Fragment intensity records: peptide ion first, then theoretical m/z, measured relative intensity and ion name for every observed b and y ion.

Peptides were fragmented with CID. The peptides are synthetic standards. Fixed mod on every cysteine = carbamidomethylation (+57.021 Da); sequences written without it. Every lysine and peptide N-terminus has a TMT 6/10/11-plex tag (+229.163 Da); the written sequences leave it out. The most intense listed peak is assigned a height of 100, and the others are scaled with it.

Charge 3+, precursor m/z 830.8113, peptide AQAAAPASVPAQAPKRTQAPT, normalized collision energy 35
301.207	11	b1
337.185	2	y6++
429.266	20	b2
500.303	19	b3
517.262	2	y5
564.340	11	y8++
571.340	51	b4
599.859	11	y9++
642.377	85	b5
663.888	7	y10++
673.363	22	y6
699.407	7	y11++
739.430	12	b6
747.933	100	y12++
797.467	43	y13++
810.467	39	b7
840.983	7	y14++
876.502	3	y15++
897.499	18	b8
909.536	5	b15++
925.028	79	y16++
960.547	31	y17++
987.586	9	b16++
996.568	55	b9
1030.621	3	y7
1031.584	25	y19++
1038.110	3	b17++
1093.620	3	b10
1095.613	21	y20++
1102.139	2	b18++
1127.673	24	y8
1137.658	4	b19++
1164.657	2	b11
1198.711	9	y9
1292.716	2	b12
1326.769	3	y10
1363.753	1	b13
1397.806	3	y11
1494.859	26	y12
1680.959	1	y14
1849.049	2	y16

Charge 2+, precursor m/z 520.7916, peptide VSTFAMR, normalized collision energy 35
175.119	24	y1
306.159	3	y2
329.239	19	b1
377.197	4	y3
416.271	9	b2
625.313	8	y5
664.387	37	b4
712.345	60	y6
735.424	100	b5
866.464	44	b6

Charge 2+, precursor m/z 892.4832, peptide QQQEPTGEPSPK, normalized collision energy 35
358.229	11	b1
376.276	7	y1
472.766	5	y7++
473.328	51	y2
486.287	10	b2
560.361	3	y3
614.346	18	b3
657.413	100	y4
743.389	82	b4
786.456	4	y5
840.441	5	b5
843.477	10	y6
941.489	5	b6
944.525	2	y7
998.510	10	b7
1041.578	79	y8
1127.553	92	b8
1170.620	8	y9
1224.606	2	b9
1298.679	4	y10
1311.638	25	b10
1408.691	4	b11
1426.738	6	y11

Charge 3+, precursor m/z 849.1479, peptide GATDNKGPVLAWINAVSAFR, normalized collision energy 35
287.192	2	b1
322.187	2	y2
325.685	2	y6++
358.229	3	b2
382.706	1	y7++
439.248	1	y8++
459.276	2	b3
480.257	7	y4
523.306	15	b6++
532.288	4	y9++
551.816	10	b7++
567.806	2	y10++
574.303	45	b4
579.325	14	y5
600.343	8	b8++
624.348	3	y11++
650.362	39	y6
688.346	8	b5
706.419	41	b10++
722.409	10	y13++
741.938	54	b11++
750.920	5	y14++
764.405	27	y7
834.977	12	b12++
877.489	18	y8
891.519	12	b13++
948.541	12	b14++
984.059	24	b15++
986.570	100	y16++
1033.594	10	b16++
1045.604	11	b6
1063.568	19	y9
1077.110	7	b17++
1094.607	10	y18++
1102.626	3	b7
1112.628	3	b18++
1130.126	6	y19++
1134.605	22	y10
1186.162	22	b19++
1199.678	4	b8
1247.690	16	y11
1346.758	4	y12
1411.831	2	b10
1443.811	6	y13
1482.868	2	b11
1500.832	6	y14
1668.947	2	b12

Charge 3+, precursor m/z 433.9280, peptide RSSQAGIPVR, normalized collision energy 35
175.119	40	y1
186.124	6	y3++
193.639	5	b1++
237.155	5	b2++
242.666	2	y4++
271.176	5	y5++
274.187	3	y2
280.671	5	b3++
344.701	16	b4++
370.724	8	y7++
371.240	54	y3
380.219	12	b5++
386.271	8	b1
408.730	30	b6++
414.240	37	y8++
457.756	12	y9++
465.272	85	b7++
473.303	6	b2
484.324	9	y4
513.798	85	b8++
541.346	30	y5
560.335	6	b3
563.333	100	b9++
612.383	21	y6
688.394	1	b4
740.441	2	y7
759.431	1	b5
816.453	5	b6
827.473	3	y8
914.505	1	y9
929.537	9	b7

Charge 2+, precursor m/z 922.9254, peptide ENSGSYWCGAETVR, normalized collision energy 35
274.187	1	y2
359.213	40	b1
375.235	27	y3
473.256	35	b2
504.278	10	y4
560.288	26	b3
571.258	1	y9++
575.315	7	y5
614.774	3	y10++
617.309	29	b4
632.336	38	y6
643.285	1	y11++
686.801	16	y12++
704.341	60	b5
792.367	58	y7
867.405	100	b6
978.446	75	y8
1053.484	77	b7
1141.510	46	y9
1213.515	51	b8
1228.542	30	y10
1270.536	23	b9
1285.563	61	y11
1341.573	36	b10
1372.595	46	y12
1470.616	61	b11
1486.638	73	y13
1571.663	18	b12
1670.732	29	b13

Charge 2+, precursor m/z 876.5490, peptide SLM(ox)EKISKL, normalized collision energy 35
317.202	16	b1
345.242	13	y4++
430.286	16	b2
489.360	22	y2
523.871	38	y5++
532.315	7	b5++
576.392	51	y3
577.322	16	b3
588.392	13	y6++
588.857	16	b6++
632.373	33	b7++
661.910	9	y7++
689.476	29	y4
706.364	27	b4
718.452	22	y8++
811.002	100	b8++
1046.734	44	y5
1063.622	13	b5
1175.776	18	y6
1176.706	29	b6
1263.738	11	b7
1322.812	9	y7
1435.896	2	y8

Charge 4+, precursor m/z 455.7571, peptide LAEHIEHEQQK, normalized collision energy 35
252.671	9	y2++
300.170	1	y5+++
316.700	6	y3++
340.700	77	b4++
343.254	3	b1
353.864	5	b7+++
376.276	71	y1
381.221	9	y4++
397.242	34	b5++
414.291	12	b2
426.565	47	y8+++
439.565	100	b9+++
449.751	43	y5++
461.763	8	b6++
482.251	39	b10+++
493.258	4	y10+++
504.334	61	y2
514.272	30	y6++
530.293	94	b7++
543.334	47	b3
570.814	40	y7++
594.814	68	b8++
632.393	6	y3
639.344	6	y8++
658.843	31	b9++
680.393	12	b4
761.435	1	y4
793.477	4	b5
922.520	9	b6

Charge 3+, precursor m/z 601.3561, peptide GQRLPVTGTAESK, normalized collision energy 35
286.179	31	b3++
287.192	8	b1
342.721	10	b4++
376.276	31	y1
382.721	13	y5++
391.248	5	b5++
415.250	8	b2
440.782	18	b6++
461.756	3	y7++
463.308	100	y2
491.306	18	b7++
511.290	5	y8++
519.817	13	b8++
559.816	5	y9++
570.340	44	b9++
571.351	33	b3
605.859	28	b10++
663.387	51	y4
670.380	51	b11++
684.435	5	b4
694.409	5	y11++
713.896	23	b12++
758.438	5	y12++
764.435	23	y5
821.457	36	y6
880.557	10	b6
922.504	28	y7
981.604	5	b7
1021.573	5	y8
1038.626	3	b8
1118.625	13	y9
1139.673	3	b9
1210.711	3	b10
1231.710	3	y10
1339.753	3	b11

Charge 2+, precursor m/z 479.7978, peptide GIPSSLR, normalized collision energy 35
175.119	47	y1
231.637	2	y4++
287.192	36	b1
288.203	11	y2
336.706	1	y6++
375.235	5	y3
400.276	100	b2
462.267	18	y4
497.328	3	b3
559.320	94	y5
584.361	30	b4
671.393	89	b5
672.404	36	y6
784.477	58	b6